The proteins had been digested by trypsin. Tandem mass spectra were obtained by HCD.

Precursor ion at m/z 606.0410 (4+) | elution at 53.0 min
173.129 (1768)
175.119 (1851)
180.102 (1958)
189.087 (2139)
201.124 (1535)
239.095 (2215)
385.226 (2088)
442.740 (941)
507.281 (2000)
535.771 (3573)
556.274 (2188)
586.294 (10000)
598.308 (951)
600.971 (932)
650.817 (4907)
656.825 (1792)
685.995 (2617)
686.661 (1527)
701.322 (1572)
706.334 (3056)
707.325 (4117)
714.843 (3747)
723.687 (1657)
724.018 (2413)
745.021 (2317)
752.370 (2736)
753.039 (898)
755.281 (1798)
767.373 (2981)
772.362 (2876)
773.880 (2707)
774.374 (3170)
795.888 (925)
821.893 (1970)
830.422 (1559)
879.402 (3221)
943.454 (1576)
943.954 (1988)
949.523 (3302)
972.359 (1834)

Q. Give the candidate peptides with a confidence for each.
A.
  TSLSM(ox)KDVDQETGEDLNPNRR | secure, 99%

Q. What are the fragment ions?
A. [(175.119, "y(1) +R"), (385.226, "y(6)++"), (442.740, "y(7)++ +D"), (535.771, "y(9)++ +GE"), (586.294, "y(10)++ +T"), (650.817, "y(11)++ +E"), (714.843, "y(12)++ +Q"), (772.362, "y(13)++ +D"), (821.893, "y(14)++ +V"), (879.402, "y(15)++ +D"), (943.454, "y(16)++ +K"), (707.325, "y(18)+++ +SM(ox)"), (745.021, "y(19)+++ +L"), (189.087, "b(2) +TS"), (706.334, "y(12)-NH3++"), (173.129, "SL-CO internal"), (201.124, "SL internal"), (943.954, "y(16)++ 13C")]

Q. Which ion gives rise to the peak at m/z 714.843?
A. Peak at m/z 714.843, assigned y(12)++: the last 12 residues (QETGEDLNPNRR), charge 2+.

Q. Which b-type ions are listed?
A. b2.

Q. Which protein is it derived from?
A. ATP-dependent RNA helicase DHX8 (DHX8, Q14562), residues 331 to 351.

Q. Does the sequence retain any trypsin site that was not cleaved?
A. 2 missed: after K6 and R20.